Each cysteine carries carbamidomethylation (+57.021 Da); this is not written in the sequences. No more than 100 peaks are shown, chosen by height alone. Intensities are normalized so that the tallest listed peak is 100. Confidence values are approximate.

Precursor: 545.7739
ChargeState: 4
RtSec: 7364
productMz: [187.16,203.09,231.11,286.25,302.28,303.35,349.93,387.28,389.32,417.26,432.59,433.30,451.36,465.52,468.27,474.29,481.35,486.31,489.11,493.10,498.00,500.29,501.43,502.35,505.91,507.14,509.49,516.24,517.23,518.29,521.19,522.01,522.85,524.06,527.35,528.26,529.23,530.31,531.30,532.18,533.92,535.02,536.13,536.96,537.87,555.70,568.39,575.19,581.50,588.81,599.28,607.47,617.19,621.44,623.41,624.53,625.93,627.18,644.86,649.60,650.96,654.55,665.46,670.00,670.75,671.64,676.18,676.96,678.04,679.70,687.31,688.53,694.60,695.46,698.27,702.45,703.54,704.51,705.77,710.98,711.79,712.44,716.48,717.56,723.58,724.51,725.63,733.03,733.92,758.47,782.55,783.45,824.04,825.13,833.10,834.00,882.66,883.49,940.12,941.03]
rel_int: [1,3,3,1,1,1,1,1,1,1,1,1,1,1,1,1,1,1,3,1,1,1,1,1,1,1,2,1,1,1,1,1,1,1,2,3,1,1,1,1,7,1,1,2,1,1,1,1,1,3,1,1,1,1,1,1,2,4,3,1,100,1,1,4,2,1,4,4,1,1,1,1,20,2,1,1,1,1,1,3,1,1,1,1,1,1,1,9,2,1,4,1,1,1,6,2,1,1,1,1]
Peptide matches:
  VMADVTVLTDMWKEEEKR 99%
PTMs: none | Precursor error: +0.5 ppm | Intensity explained: 62% | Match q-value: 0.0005 | Precursor neutral mass: 2179.066 Da | Order taken from the database: D4-V5, T9-R18
Marked peaks: 676.18 y10²⁺; 733.03 y11²⁺; 489.11 y11³⁺; 782.55 y12²⁺; 833.10 y13²⁺; 627.18 y15³⁺; 650.96 y16³⁺; 694.60 y17³⁺; 231.11 b2; 203.09 a2

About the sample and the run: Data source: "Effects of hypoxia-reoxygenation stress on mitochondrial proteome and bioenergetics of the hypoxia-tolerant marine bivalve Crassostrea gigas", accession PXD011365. The analysed material came from Magallana gigas. Recorded for this sample: material: gill mitochondria; extract: phosphoprotein-enriched mitochondrial proteins. Enzyme used for proteolysis: trypsin. Ions fragmented via CID. Fragment tolerance: 0.5 m/z.